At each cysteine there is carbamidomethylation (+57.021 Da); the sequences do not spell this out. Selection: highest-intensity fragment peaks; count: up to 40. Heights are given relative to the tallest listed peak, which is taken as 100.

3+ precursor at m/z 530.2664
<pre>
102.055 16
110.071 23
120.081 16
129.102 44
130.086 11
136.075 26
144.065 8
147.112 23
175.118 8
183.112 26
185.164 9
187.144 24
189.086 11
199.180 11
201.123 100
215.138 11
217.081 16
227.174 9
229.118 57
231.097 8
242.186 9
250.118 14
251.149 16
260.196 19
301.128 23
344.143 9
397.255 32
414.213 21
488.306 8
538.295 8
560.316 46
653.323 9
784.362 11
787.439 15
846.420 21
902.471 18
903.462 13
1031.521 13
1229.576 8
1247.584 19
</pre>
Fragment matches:
201.123 → a2
229.118 → b2
560.316 → y4
129.102 → y1-H2O
397.255 → y3
136.075 → imm Y
110.071 → imm H
147.112 → y1
301.128 → internal YH
414.213 → internal IYH
1247.584 → y10
260.196 → y2
902.471 → y7
102.055 → imm E
251.149 → internal HL
217.081 → internal DT
787.439 → y6
1031.521 → y8
130.086 → y1-NH3
189.086 → internal DT-CO
344.143 → internal DLD
242.186 → y2-H2O
231.097 → internal TE
1229.576 → y10-H2O
Likeliest peptide: IDLDTEDNIYHLK, 99%
Modifications: none | Molecular formula: C70H109N17O25 | Error: -0.4 ppm | Bonds covered: 9 of 12 | Source protein: Oxysterol-binding protein-related protein 7 (OSBPL7, Q9BZF2) | Residues the ladder does not order: I1-D2, D4-T5, N8-I9

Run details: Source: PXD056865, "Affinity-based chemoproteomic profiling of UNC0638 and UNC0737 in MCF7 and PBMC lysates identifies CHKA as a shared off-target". Source organism: Homo sapiens. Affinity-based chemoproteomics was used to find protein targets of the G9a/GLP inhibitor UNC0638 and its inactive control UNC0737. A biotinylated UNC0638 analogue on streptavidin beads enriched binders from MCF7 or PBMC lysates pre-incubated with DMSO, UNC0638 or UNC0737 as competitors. Sample details: strain: peripheral blood mononuclear cells; material: whole cell lysate; extract: affinity pull-down on immobilised UNC0965 (biotinylated UNC0638). Peptides were produced with trypsin as the protease. Analysis was carried out on Q Exactive. Fragment m/z values are singly charged equivalents where a charge could be assigned, and as recorded otherwise.